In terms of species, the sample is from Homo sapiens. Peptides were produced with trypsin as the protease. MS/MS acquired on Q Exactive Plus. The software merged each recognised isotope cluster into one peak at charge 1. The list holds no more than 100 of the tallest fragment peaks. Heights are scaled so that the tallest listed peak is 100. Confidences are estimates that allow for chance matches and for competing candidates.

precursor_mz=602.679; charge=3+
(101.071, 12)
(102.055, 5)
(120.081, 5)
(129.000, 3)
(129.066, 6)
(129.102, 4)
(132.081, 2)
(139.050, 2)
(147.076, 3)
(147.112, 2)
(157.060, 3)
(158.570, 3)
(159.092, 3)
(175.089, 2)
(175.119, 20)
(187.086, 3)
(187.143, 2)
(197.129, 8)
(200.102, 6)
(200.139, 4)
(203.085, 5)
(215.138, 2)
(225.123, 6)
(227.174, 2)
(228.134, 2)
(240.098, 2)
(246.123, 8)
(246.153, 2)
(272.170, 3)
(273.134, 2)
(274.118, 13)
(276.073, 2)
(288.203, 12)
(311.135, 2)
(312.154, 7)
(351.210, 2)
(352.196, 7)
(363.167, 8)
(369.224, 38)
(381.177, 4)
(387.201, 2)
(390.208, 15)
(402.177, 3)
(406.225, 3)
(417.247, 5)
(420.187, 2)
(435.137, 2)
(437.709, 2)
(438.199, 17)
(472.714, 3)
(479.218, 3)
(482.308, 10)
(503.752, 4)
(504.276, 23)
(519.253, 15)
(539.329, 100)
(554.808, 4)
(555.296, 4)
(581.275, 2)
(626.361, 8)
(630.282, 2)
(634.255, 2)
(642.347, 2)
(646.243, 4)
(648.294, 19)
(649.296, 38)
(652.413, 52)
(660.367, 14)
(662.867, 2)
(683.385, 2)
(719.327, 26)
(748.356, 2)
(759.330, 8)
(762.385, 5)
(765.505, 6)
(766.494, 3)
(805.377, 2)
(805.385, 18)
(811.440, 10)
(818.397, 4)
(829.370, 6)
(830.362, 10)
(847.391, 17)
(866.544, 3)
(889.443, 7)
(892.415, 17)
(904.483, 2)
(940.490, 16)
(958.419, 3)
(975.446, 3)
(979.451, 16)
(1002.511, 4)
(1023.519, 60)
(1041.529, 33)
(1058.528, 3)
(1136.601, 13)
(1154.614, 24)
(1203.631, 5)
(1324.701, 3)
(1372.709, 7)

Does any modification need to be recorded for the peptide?
No reportable modification.

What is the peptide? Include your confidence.
NLRLEGQETLLGLPPR
Certainty: 99%

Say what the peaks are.
101.071 imm(Q) | 102.055 imm(E) | 175.119 y1 | 187.143 int(TL-CO) | 197.129 int(TL-H2O) | 200.139 a2 | 215.138 int(TL) | 227.174 int(LL) | 228.134 b2 | 272.170 y2 | 351.210 y3-H2O | 352.196 y3-NH3 | 369.224 y3 | 406.225 b7^2 | 482.308 y4 | 539.329 y5 | 626.361 b5 | 652.413 y6 | 662.867 b12^2 | 683.385 b6 | 811.440 b7 | 866.544 y8 | 940.490 b8 | 1023.519 b9-H2O | 1041.529 b9 | 1136.601 b10-H2O | 1154.614 b10

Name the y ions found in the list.
y1, y2, y3, y4, y5, y6 and y8.

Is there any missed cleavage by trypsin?
The peptide has 1, after R3.